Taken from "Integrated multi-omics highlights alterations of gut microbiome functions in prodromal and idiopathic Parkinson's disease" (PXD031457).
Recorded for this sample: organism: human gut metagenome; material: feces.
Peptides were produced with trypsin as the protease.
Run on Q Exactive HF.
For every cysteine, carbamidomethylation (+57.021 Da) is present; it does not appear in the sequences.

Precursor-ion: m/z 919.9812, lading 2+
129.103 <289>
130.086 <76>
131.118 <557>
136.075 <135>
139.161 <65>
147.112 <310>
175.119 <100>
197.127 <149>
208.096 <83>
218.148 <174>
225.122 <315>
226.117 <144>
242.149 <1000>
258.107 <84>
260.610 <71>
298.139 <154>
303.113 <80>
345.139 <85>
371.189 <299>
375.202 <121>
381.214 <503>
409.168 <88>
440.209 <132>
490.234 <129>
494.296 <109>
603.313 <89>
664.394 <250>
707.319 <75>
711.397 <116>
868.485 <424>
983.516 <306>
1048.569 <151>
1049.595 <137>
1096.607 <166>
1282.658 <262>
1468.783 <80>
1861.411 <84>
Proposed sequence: LQESVDALDGFGLIYAK
Chance of being right: 0.99
Mods: none
Elemental formula: C84H131N19O27
Error: +0.9 ppm
Cleavages seen: 11 of 16
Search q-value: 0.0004
Observed mass: 1837.948 Da
Peak labels: y1-H2O (129.103) | y1-NH3 (130.086) | immonium Y (136.075) | y1 (147.112) | y2 (218.148) | b2-NH3 (225.122) | b2 (242.149) | internal QE (258.107) | internal QES (345.139) | b3 (371.189) | internal GFGL (375.202) | y3 (381.214) | b4-H2O (440.209) | y4 (494.296) | y6 (664.394) | y8 (868.485) | y9 (983.516) | y10 (1096.607) | y12 (1282.658) | y14 (1468.783)